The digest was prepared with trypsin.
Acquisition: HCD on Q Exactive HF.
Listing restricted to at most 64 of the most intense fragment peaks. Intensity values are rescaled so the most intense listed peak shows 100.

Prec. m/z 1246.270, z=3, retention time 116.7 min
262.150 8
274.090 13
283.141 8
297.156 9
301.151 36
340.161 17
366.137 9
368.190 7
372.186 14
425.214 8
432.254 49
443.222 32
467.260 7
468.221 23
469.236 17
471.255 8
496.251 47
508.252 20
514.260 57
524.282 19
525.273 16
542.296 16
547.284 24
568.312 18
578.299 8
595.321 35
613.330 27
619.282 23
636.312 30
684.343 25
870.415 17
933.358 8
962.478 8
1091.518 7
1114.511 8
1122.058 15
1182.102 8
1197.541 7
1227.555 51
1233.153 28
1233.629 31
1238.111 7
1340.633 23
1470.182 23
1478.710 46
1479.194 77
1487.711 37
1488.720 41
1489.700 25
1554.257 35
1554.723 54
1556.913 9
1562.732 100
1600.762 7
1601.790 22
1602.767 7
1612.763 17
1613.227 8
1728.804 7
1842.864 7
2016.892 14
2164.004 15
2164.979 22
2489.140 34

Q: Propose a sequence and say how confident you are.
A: AAATQAVPAPNQQPEVFC(pam)NQIFINNEWHDAVSR [firm]

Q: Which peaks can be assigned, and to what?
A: y_26++ 1562.732, b_6 514.260, y_10 1227.555, y_4 432.254, b_6-H2O 496.251, y_24++ 1478.710, y_12 isotope 1488.720, y_12 1487.711, int(ATQ) 301.151, b_7-H2O 595.321, y_20 2489.140, b_5 443.222, int(PAPNQQ) 636.312, b_7 613.330, y_6 684.343, y_5 547.284, y_11 1340.633, y_24-NH3++ 1470.182, int(PNQQ) 468.221, int(PAPNQ) 508.252, y_7 870.415, int(PNQ) 340.161, y_17 2164.004, int(AATQ) 372.186, b_4-H2O 297.156, y_2 262.150, int(APN) 283.141, b_5-H2O 425.214, y_13 1600.762, y_15 1842.864